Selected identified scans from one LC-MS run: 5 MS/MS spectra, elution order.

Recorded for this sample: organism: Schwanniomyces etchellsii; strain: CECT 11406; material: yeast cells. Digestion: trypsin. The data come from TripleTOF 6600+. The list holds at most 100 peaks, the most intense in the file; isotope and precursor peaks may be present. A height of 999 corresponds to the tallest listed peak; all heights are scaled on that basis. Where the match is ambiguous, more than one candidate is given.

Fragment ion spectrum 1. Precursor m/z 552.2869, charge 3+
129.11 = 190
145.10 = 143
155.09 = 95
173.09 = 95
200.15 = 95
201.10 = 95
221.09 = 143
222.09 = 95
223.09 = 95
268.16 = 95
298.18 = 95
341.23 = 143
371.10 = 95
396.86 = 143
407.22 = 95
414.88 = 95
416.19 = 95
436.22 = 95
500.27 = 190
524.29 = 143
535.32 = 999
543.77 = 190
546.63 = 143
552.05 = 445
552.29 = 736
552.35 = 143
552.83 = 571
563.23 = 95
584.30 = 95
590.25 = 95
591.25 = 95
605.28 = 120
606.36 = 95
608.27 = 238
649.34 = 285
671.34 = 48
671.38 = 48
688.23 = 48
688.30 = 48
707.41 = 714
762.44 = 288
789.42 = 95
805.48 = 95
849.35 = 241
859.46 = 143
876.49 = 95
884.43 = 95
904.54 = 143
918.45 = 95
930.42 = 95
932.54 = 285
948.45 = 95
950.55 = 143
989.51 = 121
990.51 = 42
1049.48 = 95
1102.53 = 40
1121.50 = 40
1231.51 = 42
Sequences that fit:
* TGSYGAAPSGVTAPPPPK	fairly high, 90%
Explained peaks: 268.16 is y5++; 524.29 is y11++; 535.32 is y5+; 590.25 is b7-H2O+; 606.36 is y6+; 608.27 is b7+; 707.41 is y7+; 930.42 is b11-H2O+; 948.45 is b11+; 950.55 is y10+; 1049.48 is b12+; 1102.53 is b13-H2O+

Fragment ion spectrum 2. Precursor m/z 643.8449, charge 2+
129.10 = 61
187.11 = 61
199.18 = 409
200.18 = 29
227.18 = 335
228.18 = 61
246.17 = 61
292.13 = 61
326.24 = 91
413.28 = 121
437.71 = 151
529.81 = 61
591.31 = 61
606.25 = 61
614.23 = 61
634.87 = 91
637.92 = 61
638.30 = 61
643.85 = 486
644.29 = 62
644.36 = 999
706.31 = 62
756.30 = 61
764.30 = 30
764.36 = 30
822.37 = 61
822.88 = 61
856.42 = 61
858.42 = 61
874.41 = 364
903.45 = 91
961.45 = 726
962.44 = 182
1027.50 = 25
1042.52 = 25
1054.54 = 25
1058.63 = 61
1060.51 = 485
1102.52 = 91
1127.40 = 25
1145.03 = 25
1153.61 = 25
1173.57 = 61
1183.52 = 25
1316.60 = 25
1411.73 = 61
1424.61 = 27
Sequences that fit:
* LLVSPADSVEEK	fairly high, 90%
Explained peaks: 129.10 is y1-H2O+; 187.11 is VS internal; 199.18 is a2+; 200.18 is a2+ 13C; 227.18 is b2+; 326.24 is b3+; 413.28 is b4+; 437.71 is y8++; 591.31 is y5+; 643.85 is p++; 856.42 is y8-H2O+; 874.41 is y8+; 961.45 is y9+; 1042.52 is y10-H2O+; 1060.51 is y10+

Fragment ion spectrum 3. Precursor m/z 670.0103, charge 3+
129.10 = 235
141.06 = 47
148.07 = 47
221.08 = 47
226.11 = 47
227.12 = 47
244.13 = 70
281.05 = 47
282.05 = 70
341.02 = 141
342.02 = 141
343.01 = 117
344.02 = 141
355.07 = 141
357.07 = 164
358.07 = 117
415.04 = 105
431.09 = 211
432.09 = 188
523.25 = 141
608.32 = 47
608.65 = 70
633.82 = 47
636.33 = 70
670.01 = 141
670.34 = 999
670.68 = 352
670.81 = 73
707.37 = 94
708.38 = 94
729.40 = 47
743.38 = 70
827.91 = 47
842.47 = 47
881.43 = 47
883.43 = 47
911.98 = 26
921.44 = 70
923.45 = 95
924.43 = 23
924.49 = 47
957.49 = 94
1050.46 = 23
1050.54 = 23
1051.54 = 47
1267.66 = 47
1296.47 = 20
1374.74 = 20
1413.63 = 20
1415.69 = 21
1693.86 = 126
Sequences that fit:
* GEKLDSLVDKSEALSSSSR	fairly high, 90%
Explained peaks: 523.25 is y5+; 636.33 is y6+; 670.01 is p+++; 707.37 is y7+; 842.47 is b8+; 957.49 is b9+; 1051.54 is y10+; 1693.86 is y16+

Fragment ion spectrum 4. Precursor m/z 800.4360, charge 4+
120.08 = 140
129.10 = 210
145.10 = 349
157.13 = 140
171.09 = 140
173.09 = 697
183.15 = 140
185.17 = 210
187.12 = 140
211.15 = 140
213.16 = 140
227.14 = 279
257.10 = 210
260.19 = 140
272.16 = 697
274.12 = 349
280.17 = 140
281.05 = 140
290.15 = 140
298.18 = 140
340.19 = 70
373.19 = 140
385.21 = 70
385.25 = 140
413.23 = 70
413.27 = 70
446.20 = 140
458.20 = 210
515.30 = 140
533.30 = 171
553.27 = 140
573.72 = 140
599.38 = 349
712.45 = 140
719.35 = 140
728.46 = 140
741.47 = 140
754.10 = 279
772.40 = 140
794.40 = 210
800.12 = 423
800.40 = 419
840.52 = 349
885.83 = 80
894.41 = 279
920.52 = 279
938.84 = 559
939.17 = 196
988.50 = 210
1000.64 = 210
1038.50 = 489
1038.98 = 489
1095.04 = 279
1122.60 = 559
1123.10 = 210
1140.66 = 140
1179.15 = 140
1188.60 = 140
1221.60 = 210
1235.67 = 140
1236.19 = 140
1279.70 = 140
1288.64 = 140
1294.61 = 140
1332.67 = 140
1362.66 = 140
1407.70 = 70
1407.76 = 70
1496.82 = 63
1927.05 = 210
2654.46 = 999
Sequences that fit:
* TAVIC(+57.02)PSLIFGISHGYDKVNSVQIPELIK	fairly high, 90%
Explained peaks: 120.08 is immonium F; 129.10 is y1-H2O+; 173.09 is b2+; 272.16 is b3+; 373.19 is VIC(+57.02) internal; 385.25 is b4+; 458.20 is IC(+57.02)PS internal; 599.38 is y5+; 712.45 is y6+; 840.52 is y7+; 920.52 is y16++; 938.84 is y25+++; 939.17 is y25+++ 13C; 1122.60 is y20++; 1123.10 is y20++ 13C; 1140.66 is y10+; 1179.15 is y21++; 1235.67 is y22++; 1407.76 is y25++; 1927.05 is y17+; 2654.46 is y24+

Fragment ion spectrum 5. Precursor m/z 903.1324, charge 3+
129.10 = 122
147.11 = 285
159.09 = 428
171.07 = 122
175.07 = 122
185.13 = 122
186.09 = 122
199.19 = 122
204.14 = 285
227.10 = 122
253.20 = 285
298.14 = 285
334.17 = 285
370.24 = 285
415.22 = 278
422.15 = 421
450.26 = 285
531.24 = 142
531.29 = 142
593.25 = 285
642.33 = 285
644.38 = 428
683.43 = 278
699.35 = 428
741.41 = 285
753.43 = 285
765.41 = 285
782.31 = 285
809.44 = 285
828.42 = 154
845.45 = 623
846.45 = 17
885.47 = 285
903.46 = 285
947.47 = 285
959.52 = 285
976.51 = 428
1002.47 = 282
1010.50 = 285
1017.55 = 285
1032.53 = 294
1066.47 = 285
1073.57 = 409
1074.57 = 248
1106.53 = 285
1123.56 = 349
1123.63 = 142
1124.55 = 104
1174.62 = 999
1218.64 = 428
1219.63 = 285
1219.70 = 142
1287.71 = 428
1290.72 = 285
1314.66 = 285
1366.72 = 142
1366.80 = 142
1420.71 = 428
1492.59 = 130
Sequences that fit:
* AIAYIGLNC(+57.02)FPEAITDLNSALVADR	fairly high, 90%
Explained peaks: 185.13 is b2+; 422.15 is NC(+57.02)F internal; 644.38 is y6+; 828.42 is y8-NH3+; 845.45 is y8+; 846.45 is y8+ 13C; 976.51 is b9+; 1073.57 is y10+; 1074.57 is y10+ 13C; 1106.53 is b10-NH3+; 1123.56 is b10+; 1174.62 is y11+; 1287.71 is y12+; 1420.71 is b13+